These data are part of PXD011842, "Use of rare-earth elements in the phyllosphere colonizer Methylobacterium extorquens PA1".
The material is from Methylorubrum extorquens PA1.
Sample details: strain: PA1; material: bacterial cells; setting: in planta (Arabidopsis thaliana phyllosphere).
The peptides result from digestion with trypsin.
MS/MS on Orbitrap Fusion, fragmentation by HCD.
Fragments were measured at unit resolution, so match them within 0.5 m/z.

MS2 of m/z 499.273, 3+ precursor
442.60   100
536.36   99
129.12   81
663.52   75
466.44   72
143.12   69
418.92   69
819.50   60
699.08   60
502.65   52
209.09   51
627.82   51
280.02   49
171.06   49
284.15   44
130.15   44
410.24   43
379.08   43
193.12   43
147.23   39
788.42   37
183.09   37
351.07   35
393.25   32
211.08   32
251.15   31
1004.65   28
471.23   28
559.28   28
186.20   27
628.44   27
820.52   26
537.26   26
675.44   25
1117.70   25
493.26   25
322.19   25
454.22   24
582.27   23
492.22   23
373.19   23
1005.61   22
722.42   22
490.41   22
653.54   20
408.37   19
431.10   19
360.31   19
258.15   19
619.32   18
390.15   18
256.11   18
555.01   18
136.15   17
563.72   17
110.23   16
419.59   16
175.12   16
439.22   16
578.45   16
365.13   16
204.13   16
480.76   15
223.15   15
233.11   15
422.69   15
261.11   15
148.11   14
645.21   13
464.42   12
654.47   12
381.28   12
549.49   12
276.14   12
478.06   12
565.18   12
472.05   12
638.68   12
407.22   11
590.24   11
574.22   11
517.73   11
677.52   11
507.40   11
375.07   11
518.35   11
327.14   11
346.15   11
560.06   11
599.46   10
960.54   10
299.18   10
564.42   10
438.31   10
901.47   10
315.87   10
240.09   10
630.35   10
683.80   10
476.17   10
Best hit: VAAHLGKPWPYEK 99%
Modifications: none; Chemical formula: C72H106N18O17; Monoisotopic mass: 1494.7983 Da; Matched intensity: 47%; Bonds covered: 12 of 12; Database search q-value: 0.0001; Observed mass: 1494.797 Da; Residues whose order the peaks leave open: none
Matched peaks: 110.23 -> immonium H; 129.12 -> y1-H2O; 136.15 -> immonium Y; 143.12 -> a2; 147.23 -> y1; 171.06 -> b2; 276.14 -> y2; 410.24 -> y6²⁺; 418.92 -> y10³⁺; 439.22 -> y3; 442.60 -> y11³⁺; 466.44 -> y12³⁺; 480.76 -> b9²⁺; 502.65 -> y8²⁺; 518.35 -> y4-H2O; 536.36 -> y4; 537.26 -> y4+i; 549.49 -> b6; 627.82 -> y10²⁺; 663.52 -> y11²⁺; 675.44 -> b12²⁺; 677.52 -> b7; 699.08 -> y12²⁺; 722.42 -> y5; 819.50 -> y6; 820.52 -> y6+i; 960.54 -> b9; 1004.65 -> y8; 1005.61 -> y8+i; 1117.70 -> y9